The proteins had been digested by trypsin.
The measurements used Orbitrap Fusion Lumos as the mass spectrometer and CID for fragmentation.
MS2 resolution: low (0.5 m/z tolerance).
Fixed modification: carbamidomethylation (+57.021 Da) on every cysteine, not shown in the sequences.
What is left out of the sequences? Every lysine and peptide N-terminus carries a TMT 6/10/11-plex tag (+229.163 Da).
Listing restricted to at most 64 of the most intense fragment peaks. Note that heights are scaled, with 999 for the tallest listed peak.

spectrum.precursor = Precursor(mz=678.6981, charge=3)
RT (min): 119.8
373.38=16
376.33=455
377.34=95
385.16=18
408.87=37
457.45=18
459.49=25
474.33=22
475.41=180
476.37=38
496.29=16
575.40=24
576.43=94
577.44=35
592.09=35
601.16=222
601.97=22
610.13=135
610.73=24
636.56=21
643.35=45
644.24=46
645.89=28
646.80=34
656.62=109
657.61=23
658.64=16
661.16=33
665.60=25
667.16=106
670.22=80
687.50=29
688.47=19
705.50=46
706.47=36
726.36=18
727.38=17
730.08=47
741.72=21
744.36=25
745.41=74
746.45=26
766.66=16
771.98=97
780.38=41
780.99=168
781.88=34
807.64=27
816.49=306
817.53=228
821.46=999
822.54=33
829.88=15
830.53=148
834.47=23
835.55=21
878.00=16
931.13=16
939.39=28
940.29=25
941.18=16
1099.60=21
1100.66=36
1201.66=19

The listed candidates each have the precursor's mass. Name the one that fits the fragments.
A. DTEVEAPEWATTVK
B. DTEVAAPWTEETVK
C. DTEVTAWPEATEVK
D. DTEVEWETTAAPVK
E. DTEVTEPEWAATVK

Option B. A count of matched b and y ions gives 6 for A, 11 for B, 5 for C, 5 for D and 5 for E.

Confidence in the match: 0.99
Labelled peaks: [(376.33, "y1 +K"), (475.41, "y2 +V"), (576.43, "y3 +T"), (705.50, "y4 +E"), (834.47, "y5 +E"), (610.13, "y8^2+ +PWT"), (575.40, "b3 +DTE"), (745.41, "b5 +VA"), (816.49, "b6 +A"), (1099.60, "b8 +PW"), (730.08, "b11^2+ +TEE"), (780.38, "b12^2+ +T"), (687.50, "y4-18"), (656.62, "b10-18^2+"), (601.16, "b9^2+ or y8-18^2+"), (377.34, "y1 M+1"), (476.37, "y2 M+1"), (577.44, "y3 M+1"), (746.45, "b5 M+1")]